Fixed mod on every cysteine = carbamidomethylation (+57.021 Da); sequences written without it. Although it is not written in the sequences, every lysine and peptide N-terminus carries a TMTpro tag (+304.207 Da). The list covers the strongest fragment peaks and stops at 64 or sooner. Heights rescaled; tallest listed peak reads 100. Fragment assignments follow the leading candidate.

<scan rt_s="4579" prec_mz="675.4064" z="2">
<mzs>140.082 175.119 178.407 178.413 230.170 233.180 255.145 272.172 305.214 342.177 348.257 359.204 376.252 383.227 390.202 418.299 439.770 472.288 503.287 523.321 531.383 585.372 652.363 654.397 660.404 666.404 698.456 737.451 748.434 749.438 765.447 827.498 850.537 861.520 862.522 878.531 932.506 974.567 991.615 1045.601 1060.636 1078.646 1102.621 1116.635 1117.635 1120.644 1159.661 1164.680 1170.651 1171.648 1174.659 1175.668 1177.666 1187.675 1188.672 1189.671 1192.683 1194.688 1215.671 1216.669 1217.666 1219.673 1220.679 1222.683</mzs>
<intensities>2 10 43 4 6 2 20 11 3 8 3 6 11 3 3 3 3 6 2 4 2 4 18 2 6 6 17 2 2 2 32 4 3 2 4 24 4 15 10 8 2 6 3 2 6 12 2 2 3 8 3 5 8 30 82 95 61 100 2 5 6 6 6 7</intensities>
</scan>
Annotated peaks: y(1) at 175.119, y(2) at 272.172, y(3) at 359.204, y(4) at 472.288, y(5) at 585.372, y(6) at 698.456, y(7) at 827.498, y(8) at 974.567, b(1) at 376.252, b(2) at 523.321, b(3) at 652.363, b(4) at 765.447, b(5) at 878.531, b(6) at 991.615, b(7) at 1078.646, y(2)-NH3 at 255.145, y(3)-NH3 at 342.177, b(7)-H2O at 1060.636, a(1) at 348.257, a(4) at 737.451, a(5) at 850.537, precursor-H2O^2+ at 666.404, FEL internal at 390.202, FELI internal at 503.287, whole tag at 305.214
Candidate sequences:
  AFELILSPR, 0.99
Modified residues: only the fixed ones; Elemental formula: C57[13C]7H105N13[15N]2O16; Calculated mass: 1348.8039 Da; Error: -4.2 ppm; Explained intensity: 30%; Bond coverage: 8 of 8; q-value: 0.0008; Source protein: Stathmin (STMN1, P16949); Peptide ends: one end was not made by the enzyme

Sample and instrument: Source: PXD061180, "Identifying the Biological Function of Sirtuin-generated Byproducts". The sample under study is from Homo sapiens. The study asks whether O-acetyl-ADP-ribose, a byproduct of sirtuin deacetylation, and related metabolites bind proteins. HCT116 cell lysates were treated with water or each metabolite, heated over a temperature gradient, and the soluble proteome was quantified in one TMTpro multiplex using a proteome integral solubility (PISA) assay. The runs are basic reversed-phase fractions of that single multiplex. Recorded for this sample: strain: HCT116; material: cell lysate; extract: soluble fraction after 48-58 °C heat gradient; multiplexed treatments: water control, O-acetyl-ADP-ribose, ADP-ribose, nicotinamide, NAD, AMP (1 mM each). Peptides were produced with trypsin as the protease. How were the spectra acquired? On Orbitrap Fusion Lumos, using HCD.